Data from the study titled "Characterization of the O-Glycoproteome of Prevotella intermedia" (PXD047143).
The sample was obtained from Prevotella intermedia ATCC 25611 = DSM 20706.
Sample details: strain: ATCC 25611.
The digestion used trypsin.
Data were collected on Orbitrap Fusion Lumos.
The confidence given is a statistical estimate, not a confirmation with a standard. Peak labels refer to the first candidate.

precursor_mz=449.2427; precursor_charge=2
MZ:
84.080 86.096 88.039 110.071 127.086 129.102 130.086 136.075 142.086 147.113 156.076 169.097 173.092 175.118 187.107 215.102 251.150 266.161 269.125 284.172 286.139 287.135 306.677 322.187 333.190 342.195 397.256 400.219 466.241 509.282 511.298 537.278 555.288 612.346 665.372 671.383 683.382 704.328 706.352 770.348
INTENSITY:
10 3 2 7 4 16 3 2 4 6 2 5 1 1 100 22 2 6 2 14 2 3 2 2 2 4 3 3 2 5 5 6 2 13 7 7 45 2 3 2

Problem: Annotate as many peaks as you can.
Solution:
147.113  y1
284.172  y2
397.256  y3
511.298  y4
612.346  y5
306.677  y5++
683.382  y6
342.195  y6++
215.102  b2
286.139  b3
129.102  y1-H2O
130.086  y1-NH3
266.161  y2-H2O
665.372  y6-H2O
333.190  y6-H2O++
88.039  a1
187.107  a2
173.092  internal AT
251.150  internal LH
269.125  internal ATN-H2O
287.135  internal ATN
400.219  internal ATNL
466.241  internal TNLH
84.080  imm K-NH3
86.096  imm L/I
110.071  imm H

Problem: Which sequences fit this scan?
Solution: DVATNLHK - confident, 99%

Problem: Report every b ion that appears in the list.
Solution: b2 and b3.

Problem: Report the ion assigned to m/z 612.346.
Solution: The identity of the m/z 612.346 peak is y5: the last 5 residues (TNLHK), charge 1+.